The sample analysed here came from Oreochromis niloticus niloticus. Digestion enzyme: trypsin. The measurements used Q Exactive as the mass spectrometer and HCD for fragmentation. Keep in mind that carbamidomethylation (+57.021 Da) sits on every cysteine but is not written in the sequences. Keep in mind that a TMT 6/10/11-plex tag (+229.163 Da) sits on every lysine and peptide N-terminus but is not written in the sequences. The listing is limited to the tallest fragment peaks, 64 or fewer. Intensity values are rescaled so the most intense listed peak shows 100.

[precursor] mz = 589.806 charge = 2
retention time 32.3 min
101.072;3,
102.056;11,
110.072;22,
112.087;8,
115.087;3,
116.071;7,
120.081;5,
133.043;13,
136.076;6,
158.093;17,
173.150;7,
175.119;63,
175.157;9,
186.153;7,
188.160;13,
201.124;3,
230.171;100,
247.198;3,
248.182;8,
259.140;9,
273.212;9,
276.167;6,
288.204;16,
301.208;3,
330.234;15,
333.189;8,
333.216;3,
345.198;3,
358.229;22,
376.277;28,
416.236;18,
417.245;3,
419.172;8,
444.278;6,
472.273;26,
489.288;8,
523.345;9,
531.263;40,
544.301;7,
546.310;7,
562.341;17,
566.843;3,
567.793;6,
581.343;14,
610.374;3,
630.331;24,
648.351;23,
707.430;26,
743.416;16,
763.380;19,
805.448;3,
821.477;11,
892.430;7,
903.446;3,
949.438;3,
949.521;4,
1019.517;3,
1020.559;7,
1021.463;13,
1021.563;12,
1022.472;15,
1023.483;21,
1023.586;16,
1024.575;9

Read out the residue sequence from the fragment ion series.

The precursor ion (m/z 589.806, charge 2+) has a neutral mass of 1177.597 Da.

y ions: C-terminus first, starting mass water plus a proton (19.018):
y1 175.119: +156.101 = R
y2 276.167: +101.048 = T
y(n) 648.351: +372.184 = unidentified residues
y(n) 763.380: +115.029 = D
From the last y ion to the intact peptide (MH+): 415.22 = a gap that fits W, or A + D, or E + G, after taking off the terminal +229.16 (order open)

The b series is read from the N-terminus and starts from a proton (1.007):
b1 301.208: +300.201 = A with the terminal +229.16
b2 416.236: +115.028 = D
b3 531.263: +115.027 = D
b4 630.331: +99.068 = V
b5 743.416: +113.085 = L/I
b6 903.446: +160.030 = C(+57.02)
Interval from the last b ion to the full peptide (MH+ less H2O): 257.15 = a gap that fits R + T (order open)

The spectrum matches ADDVICTR, whose calculated mass is 1177.596 Da. The mass differences alone cannot distinguish L from I.

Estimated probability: 99%
Ion assignments:
m/z 175.119: y1
m/z 276.167: y2
m/z 648.351: y5
m/z 763.380: y6
m/z 301.208: b1
m/z 416.236: b2
m/z 531.263: b3
m/z 630.331: b4
m/z 743.416: b5
m/z 903.446: b6
m/z 158.093: y1-17
m/z 259.140: y2-17
m/z 419.172: y3-17
m/z 273.212: a1
m/z 112.087: imm R-17
m/z 133.043: imm C(cam)
m/z 230.171: whole tag